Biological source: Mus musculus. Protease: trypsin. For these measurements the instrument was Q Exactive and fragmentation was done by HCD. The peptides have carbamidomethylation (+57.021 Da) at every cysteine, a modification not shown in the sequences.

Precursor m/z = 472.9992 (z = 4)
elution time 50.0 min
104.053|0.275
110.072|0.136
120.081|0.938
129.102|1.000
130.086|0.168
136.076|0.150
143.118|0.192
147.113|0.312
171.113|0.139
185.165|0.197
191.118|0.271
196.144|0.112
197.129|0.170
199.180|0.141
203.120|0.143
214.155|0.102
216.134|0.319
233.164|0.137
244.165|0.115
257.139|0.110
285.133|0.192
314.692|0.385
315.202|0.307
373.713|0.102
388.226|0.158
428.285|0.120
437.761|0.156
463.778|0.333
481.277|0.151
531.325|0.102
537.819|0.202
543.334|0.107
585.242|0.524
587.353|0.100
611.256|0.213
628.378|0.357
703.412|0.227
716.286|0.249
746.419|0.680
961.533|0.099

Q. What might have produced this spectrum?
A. HFGENMVISKPQNLFK (confidence 0.99)

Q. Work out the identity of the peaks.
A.
104.053 M immonium
110.072 H immonium
120.081 F immonium
129.102 y1-H2O
130.086 y1-NH3
147.113 y1
216.134 SK internal
257.139 a2
285.133 b2
373.713 y6^2+
428.285 VISK internal
437.761 y7^2+
481.277 y8^2+
537.819 y9^2+
585.242 b5
587.353 y10^2+
716.286 b6
746.419 y6

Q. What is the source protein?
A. Myb-binding protein 1A (Mybbp1a, Q7TPV4), residues 330 to 345.

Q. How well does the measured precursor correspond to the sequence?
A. The calculated m/z equals 472.9989; accordingly, the error equals +0.6 ppm.

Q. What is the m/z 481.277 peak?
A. At m/z 481.277 the ion is y8^2+, which denotes the last 8 residues (SKPQNLFK), charge 2+.

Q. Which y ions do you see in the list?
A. y1, y6, y7, y8, y9 and y10.